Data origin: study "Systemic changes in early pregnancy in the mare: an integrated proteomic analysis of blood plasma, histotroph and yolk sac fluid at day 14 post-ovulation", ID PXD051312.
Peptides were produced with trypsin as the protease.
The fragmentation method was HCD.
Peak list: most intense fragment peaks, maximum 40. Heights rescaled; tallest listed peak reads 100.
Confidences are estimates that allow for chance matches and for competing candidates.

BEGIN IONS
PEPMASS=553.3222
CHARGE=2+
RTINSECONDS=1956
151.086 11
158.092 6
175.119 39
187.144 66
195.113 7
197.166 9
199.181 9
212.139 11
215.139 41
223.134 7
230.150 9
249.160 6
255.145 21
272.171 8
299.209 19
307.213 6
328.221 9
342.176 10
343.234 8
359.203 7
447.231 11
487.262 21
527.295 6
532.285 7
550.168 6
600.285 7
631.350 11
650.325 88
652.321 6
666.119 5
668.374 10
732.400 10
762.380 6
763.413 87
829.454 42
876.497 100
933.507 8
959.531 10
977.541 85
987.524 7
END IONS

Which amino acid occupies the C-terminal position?
Arginine, R.

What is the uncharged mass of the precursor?
First m/z − 1.00728, then × 2: 1104.630 Da.

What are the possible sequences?
- KTIIYQSPR - 0.99

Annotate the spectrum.
158.092 [y1-NH3], 175.119 [y1], 187.144 [int TI-CO], 212.139 [b2-H2O], 215.139 [int TI], 230.150 [b2], 255.145 [y2-NH3], 272.171 [y2], 328.221 [int TII], 342.176 [y3-NH3], 343.234 [b3], 359.203 [y3], 487.262 [y4], 650.325 [y5], 763.413 [y6], 876.497 [y7], 959.531 [y8-H2O], 977.541 [y8]

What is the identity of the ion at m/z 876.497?
The peak at m/z 876.497 is the ion y7, which here means the last 7 residues (IIYQSPR), charge 1+.

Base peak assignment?
The identity of the m/z 876.497 peak is y7: the last 7 residues (IIYQSPR), charge 1+.

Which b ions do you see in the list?
b2 and b3.

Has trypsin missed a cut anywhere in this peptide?
1, on the C-terminal side of K1.